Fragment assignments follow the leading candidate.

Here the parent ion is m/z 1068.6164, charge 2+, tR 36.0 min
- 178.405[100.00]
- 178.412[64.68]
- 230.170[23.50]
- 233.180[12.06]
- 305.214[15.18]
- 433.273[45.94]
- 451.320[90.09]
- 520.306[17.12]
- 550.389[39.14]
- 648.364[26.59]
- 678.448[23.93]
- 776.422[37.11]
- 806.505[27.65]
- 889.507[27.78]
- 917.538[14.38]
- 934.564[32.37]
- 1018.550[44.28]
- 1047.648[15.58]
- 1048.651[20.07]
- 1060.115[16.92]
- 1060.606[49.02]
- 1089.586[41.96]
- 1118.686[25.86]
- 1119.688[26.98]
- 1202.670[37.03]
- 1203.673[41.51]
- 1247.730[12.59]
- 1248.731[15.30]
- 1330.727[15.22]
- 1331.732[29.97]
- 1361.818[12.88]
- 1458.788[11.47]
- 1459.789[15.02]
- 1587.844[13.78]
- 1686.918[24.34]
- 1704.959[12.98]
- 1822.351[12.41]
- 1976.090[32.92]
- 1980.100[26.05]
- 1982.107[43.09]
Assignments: y1 451.320, y2 550.389, y3 678.448, y4 806.505, y5 934.564, y6 1047.648, y7 1118.686, y8 1247.730, b1 433.273, b2 520.306, b3 648.364, b4 776.422, b5 889.507, b6 1018.550, b7 1089.586, b8 1202.670, b9 1330.727, b10 1458.788, y5-NH3 917.538, whole tag 305.214, y6 iso1 1048.651, y7 iso1 1119.688, b8 iso1 1203.673, y8 iso1 1248.731, b10 iso1 1459.789
Peptide call: [+304.2071]-QSQQLEALQQQVK[+304.2071] [near certain, 99%]
Elemental formula: C80[13C]14H160N22[15N]4O29
Precursor mass error: -0.6 ppm
Protein match: Ankycorbin (RAI14, Q9P0K7)
Location: 914-926
Organism: Homo sapiens
Precursor neutral mass: 2135.218 Da
Order not fixed by the main ion series: none

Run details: The biological material was derived from Homo sapiens. Sample details: strain: HCT116; material: cell lysate; extract: soluble fraction after 48-58 °C heat gradient; multiplexed treatments: water control, O-acetyl-ADP-ribose, ADP-ribose, nicotinamide, NAD, AMP (1 mM each). Enzyme used for proteolysis: trypsin. Precursors were fragmented using HCD; instrument: Orbitrap Fusion Lumos.